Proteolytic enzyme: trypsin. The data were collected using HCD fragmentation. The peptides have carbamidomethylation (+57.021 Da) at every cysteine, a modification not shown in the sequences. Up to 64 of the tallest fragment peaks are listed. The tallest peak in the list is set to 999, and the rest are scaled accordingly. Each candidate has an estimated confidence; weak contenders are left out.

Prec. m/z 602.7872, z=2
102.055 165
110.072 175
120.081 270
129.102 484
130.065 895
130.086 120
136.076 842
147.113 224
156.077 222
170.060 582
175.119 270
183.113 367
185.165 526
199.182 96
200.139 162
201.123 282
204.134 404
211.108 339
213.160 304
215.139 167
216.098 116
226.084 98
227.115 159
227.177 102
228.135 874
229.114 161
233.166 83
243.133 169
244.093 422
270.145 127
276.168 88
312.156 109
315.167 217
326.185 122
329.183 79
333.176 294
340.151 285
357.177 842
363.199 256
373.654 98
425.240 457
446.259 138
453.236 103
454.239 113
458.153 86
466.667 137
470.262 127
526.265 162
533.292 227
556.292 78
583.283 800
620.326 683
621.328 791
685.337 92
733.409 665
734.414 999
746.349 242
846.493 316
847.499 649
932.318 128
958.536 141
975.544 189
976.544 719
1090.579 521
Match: LDGSFEMVVAH
Estimated confidence: 0.90
Elemental formula: C53H81N13O17S
Monoisotopic mass: 1203.5594 Da
Mass error: +0.4 ppm
Cleavage: one end was not made by the enzyme
Order not fixed by the main ion series: L1-F5, M7-V8
Annotated peaks: 102.055 imm(E); 110.072 imm(H); 120.081 imm(F); 156.077 y1; 201.123 a2; 211.108 b2-H2O; 227.115 y2; 326.185 y3; 556.292 y5; 685.337 y6